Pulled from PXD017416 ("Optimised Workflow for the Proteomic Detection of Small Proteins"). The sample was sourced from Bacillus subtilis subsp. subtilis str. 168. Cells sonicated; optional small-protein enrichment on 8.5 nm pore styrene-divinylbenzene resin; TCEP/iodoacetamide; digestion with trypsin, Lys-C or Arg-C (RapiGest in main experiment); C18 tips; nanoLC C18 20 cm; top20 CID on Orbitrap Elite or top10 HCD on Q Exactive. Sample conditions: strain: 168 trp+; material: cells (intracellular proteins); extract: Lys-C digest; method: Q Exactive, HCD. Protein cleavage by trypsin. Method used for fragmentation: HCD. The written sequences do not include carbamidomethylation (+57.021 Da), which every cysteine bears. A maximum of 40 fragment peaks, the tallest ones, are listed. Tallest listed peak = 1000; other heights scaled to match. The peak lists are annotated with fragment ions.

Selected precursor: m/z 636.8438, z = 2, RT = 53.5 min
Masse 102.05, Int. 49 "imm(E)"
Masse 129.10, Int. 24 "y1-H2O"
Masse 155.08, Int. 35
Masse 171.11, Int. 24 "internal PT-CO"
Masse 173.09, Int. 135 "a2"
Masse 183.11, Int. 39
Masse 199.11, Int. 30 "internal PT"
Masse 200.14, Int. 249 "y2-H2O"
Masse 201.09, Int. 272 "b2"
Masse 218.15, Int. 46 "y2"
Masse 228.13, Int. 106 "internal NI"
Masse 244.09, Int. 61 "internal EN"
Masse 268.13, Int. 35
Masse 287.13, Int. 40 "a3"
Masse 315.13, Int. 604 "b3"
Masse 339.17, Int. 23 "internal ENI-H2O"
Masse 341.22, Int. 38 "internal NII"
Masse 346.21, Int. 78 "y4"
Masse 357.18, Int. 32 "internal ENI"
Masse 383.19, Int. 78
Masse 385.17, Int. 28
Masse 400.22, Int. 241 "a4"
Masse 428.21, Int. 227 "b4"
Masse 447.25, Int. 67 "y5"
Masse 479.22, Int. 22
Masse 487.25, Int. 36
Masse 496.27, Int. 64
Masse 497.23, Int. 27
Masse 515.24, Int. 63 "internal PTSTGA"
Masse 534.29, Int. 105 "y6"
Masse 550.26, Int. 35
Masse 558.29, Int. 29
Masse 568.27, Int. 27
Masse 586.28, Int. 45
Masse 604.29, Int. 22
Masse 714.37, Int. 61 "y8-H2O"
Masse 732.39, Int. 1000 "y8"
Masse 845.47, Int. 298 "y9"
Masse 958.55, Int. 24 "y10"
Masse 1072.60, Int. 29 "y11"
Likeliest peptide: AENIIPTSTGAAK
How sure: 99%
Chemical formula: C54H93N15O20 | Theoretical neutral mass: 1271.6721 Da | Error: +0.7 ppm | Share of listed intensity explained: 88% | Bonds covered: 8 of 12 | Source protein: Glyceraldehyde-3-phosphate dehydrogenase 1 (gapA, P09124) | Species: Bacillus subtilis | Specificity: one end was not made by the enzyme